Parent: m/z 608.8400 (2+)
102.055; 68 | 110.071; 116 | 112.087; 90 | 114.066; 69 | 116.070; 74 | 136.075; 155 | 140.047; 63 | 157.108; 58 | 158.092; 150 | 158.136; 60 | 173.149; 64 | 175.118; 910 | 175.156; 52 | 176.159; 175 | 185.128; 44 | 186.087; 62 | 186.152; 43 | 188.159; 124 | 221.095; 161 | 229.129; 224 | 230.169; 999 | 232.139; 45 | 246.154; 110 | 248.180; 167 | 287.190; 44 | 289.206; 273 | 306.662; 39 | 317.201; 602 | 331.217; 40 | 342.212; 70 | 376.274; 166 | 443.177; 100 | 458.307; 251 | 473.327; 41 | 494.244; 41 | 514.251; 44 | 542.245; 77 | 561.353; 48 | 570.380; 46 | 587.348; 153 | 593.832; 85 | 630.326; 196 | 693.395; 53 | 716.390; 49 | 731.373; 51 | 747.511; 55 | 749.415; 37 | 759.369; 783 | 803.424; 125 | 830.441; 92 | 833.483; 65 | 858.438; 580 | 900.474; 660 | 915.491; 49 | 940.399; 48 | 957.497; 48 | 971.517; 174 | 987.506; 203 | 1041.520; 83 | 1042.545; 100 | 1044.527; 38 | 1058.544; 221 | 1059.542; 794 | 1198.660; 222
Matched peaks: y1 at 175.118, y2 at 246.154, y4 at 458.307, y5 at 587.348, y6 at 716.390, y7 at 803.424, y8 at 900.474, b1 at 317.201, b4 at 630.326, b5 at 759.369, b6 at 858.438, b7 at 971.517, y1-H2O at 157.108, y1-NH3 at 158.092, y2-NH3 at 229.129, y3-NH3 at 342.212, a1 at 289.206, a5 at 731.373, a6 at 830.441, int(IA) at 185.128, int(PSEE) at 443.177, int(PSEEV) at 542.245, E immonium at 102.055, R-NH3 immonium at 112.087, tag ion at 230.169
Putative IDs:
* [TMT6plex]-SPSEEVIAR [0.90]
* [TMT6plex]-SPSEEVLAR [0.10]
Formula: C49[13C]4H90N13[15N]O18 | Monoisotopic mass: 1215.6662 Da | Precursor error: -0.6 ppm | Matched intensity: 63% | Bonds covered: 8 of 8 | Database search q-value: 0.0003

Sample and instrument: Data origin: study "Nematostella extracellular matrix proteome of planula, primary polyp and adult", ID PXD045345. Species of origin: Nematostella vectensis. Conditions of this sample: material: decellularized mesoglea (extracellular matrix). Proteolysis: trypsin. Spectrometer: Q Exactive.